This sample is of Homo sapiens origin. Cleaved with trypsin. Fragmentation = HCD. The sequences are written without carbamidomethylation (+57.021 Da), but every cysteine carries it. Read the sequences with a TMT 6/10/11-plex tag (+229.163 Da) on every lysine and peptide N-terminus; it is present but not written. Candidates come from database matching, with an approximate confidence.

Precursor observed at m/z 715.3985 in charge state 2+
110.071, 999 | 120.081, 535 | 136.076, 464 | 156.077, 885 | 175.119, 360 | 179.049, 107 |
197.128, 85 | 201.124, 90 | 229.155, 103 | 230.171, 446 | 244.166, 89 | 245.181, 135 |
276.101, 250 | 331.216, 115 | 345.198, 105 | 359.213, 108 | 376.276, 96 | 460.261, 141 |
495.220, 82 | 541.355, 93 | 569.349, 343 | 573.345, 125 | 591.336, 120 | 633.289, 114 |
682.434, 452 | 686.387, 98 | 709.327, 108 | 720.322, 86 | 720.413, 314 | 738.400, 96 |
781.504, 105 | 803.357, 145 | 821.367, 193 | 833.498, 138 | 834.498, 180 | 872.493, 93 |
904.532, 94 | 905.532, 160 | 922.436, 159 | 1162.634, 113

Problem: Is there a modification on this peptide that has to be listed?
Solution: No, nothing to report.

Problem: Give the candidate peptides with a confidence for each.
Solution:
* TELFIAAEGIH, probability 99%

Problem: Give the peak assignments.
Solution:
* 156.077 = y1
* 331.216 = b1
* 460.261 = b2
* 573.345 = b3
* 720.413 = b4
* 833.498 = b5
* 904.532 = b6
* 110.071 = Imm-H
* 120.081 = Imm-F
* 230.171 = intact tag

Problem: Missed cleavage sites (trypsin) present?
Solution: The peptide contains none.

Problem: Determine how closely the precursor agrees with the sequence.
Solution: The computed m/z is 715.3981; the error is therefore +0.6 ppm.

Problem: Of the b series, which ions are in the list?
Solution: b1, b2, b3, b4, b5 and b6.